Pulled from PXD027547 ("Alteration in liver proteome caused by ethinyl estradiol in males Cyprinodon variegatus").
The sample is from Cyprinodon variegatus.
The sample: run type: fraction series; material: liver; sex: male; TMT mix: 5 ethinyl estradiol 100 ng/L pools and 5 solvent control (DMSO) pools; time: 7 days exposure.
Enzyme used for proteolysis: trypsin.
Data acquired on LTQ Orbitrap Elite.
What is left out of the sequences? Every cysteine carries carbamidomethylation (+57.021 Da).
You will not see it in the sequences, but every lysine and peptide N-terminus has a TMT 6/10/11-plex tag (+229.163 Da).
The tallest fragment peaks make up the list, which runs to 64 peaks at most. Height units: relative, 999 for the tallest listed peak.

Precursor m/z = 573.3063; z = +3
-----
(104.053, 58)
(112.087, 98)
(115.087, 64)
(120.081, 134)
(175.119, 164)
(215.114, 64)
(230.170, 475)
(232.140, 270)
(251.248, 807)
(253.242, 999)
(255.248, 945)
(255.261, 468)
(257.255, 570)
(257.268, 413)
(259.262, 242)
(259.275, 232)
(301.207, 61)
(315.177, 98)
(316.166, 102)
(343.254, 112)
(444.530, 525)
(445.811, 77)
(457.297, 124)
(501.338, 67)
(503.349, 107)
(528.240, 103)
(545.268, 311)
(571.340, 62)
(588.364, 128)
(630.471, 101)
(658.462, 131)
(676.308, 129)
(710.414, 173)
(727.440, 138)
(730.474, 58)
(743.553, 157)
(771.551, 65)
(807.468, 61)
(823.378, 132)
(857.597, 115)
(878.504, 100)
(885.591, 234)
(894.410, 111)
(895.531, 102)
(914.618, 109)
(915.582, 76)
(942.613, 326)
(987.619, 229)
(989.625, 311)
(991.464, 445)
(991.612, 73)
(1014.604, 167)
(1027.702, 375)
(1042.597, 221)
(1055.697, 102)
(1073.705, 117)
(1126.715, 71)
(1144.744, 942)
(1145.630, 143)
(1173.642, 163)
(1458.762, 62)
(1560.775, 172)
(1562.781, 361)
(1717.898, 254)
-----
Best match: LNNRPAFMPSEGR
Estimated confidence: 99%
Modified residues: only the fixed ones | Intensity explained: 30% | Cleavages seen: 10 of 12 | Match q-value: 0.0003 | Protein's organism: Cyprinodon variegatus | Order not shown by the fragments: P9-E11
Peaks accounted for: cleaved tag 230.170 | y9 991.464 | y5 545.268 | y2 232.140 | precursor 1717.898 | b7 1042.597 | b4-17 710.414 | a7 1014.604 | y1 175.119 | b8 1173.642 | b4 727.440 | immonium F 120.081 | y7 823.378 | y6 676.308 | b2 457.297 | b1 343.254 | y8 894.410 | y5-17 528.240 | int PAF 316.166 | b6 895.531 | b6-17 878.504 | immonium R-17 112.087 | y2-17 215.114 | b3 571.340 | b5-17 807.468 | immonium M 104.053